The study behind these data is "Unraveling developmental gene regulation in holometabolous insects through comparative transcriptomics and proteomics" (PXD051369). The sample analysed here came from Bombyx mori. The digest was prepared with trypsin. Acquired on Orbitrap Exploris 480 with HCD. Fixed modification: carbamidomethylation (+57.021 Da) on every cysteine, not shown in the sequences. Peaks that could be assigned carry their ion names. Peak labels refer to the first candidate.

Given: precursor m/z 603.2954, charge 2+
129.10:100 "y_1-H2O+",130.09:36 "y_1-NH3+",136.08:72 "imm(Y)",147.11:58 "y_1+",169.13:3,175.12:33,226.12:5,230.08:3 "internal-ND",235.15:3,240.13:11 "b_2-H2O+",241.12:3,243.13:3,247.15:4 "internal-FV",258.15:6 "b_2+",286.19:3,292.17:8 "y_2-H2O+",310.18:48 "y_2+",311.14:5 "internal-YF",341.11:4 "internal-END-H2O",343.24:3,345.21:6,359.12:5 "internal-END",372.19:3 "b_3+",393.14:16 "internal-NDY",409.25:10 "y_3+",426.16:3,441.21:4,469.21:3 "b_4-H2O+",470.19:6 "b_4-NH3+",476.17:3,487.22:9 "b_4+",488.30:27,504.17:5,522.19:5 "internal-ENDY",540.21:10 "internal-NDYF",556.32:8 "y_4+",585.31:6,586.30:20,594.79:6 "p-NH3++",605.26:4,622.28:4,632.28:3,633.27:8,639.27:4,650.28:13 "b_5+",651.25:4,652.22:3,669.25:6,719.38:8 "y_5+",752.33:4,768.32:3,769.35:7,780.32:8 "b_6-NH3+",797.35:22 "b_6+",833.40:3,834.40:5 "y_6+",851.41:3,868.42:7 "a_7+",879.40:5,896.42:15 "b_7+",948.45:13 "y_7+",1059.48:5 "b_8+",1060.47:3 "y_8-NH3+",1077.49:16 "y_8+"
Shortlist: {"KENDYFVYK": 0.99}
PTMs: none
Share of listed intensity explained: 74%
Cleavages seen: 8 of 8
Order not shown by the fragments: none